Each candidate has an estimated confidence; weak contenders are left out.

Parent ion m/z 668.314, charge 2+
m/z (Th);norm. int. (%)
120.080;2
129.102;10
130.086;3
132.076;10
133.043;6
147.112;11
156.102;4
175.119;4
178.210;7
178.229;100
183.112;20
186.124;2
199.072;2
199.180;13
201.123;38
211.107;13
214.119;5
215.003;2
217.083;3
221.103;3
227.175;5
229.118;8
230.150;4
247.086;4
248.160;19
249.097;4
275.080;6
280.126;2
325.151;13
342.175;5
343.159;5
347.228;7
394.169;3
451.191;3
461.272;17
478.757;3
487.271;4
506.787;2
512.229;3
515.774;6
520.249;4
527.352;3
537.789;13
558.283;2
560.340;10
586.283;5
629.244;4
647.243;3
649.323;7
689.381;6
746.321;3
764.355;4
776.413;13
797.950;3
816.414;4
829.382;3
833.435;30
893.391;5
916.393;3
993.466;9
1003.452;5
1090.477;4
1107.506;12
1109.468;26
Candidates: {"EVNC[+57.0215]GSEVNVTK": "almost certain, 99%"}
Monoisotopic mass: 1334.6136 Da
Matched intensity: 48%
Cleavages seen: 10 of 11
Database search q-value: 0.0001
Precursor neutral mass: 1334.613 Da
Residues the ladder does not order: E1-V2
Ions assigned:
129.102	y1-H2O
130.086	y1-NH3
133.043	C(cam) immonium
147.112	y1
186.124	int(VN-CO)
199.072	int(SE-H2O)
201.123	a2
211.107	b2-H2O
214.119	int(VN)
217.083	int(SE)
229.118	b2
230.150	y2-H2O
247.086	int(NC[+57.0215]-CO)
248.160	y2
275.080	int(NC[+57.0215])
325.151	b3-H2O
343.159	b3
347.228	y3
461.272	y4
560.340	y5
647.243	b6
689.381	y6
776.413	y7
816.414	y8-NH3
833.435	y8
993.466	y9
1090.477	y10-NH3
1107.506	y10

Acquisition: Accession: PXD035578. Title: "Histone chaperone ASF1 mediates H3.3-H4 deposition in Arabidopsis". Organism of origin: Arabidopsis thaliana. The study asks whether the Arabidopsis histone chaperone ASF1 works with the HIRA (H3.3) or CAF-1 (H3.1) deposition pathway. Immunoprecipitation-mass spectrometry of tagged ASF1A and ASF1B from inflorescences identified interacting proteins, alongside genetic, chromatin and transcriptomic analyses of asf1 mutants. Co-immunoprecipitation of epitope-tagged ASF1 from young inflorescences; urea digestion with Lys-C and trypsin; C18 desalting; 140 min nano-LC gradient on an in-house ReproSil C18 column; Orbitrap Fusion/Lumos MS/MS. Sample details: strain: Col-0; method: IP-MS, 140 min gradient, Orbitrap. The peptides result from digestion with trypsin. The method of fragmentation was HCD.